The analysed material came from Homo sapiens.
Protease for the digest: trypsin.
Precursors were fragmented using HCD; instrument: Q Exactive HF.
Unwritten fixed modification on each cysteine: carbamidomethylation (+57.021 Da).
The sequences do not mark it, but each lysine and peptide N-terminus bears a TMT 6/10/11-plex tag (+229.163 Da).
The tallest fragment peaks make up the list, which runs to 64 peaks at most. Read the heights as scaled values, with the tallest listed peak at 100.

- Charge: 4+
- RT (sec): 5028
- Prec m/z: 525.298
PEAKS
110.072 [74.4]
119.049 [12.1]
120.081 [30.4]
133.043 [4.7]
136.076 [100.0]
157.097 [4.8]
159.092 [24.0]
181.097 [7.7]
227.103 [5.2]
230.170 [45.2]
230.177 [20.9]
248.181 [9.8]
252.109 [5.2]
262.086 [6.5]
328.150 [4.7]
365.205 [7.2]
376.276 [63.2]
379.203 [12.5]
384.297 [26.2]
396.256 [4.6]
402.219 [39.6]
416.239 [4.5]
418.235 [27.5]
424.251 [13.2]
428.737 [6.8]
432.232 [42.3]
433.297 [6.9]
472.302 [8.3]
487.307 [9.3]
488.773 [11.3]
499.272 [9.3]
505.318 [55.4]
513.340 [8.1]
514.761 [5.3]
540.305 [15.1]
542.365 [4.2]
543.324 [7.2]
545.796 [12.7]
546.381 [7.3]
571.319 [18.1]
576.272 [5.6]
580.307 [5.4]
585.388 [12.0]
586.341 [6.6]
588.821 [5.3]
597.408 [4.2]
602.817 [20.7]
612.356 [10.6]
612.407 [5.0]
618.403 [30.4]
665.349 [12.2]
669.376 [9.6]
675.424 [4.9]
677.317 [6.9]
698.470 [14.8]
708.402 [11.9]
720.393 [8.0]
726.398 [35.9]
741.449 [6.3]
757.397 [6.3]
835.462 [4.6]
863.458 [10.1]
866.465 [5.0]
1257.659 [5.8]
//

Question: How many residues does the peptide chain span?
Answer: 15 residues.

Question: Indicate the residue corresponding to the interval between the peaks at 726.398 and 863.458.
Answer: Observed 137.060, residue mass 137.059, matched to histidine (H).

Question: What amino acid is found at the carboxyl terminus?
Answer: Lysine (K).

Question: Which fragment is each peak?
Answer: 110.072 immonium H; 136.076 immonium Y; 230.170 tag ion; 252.109 internal GGH; 376.276 y1+; 402.219 b2+; 432.232 b7++; 487.307 y2-H2O+; 488.773 b8++; 499.272 b3+; 505.318 y2+; 545.796 b9++; 602.817 b10++; 612.356 b4+; 618.403 y3+; 669.376 b5+; 726.398 b6+; 835.462 a7+; 863.458 b7+

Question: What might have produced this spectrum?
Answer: GDPIGGHINNYLLEK, 99%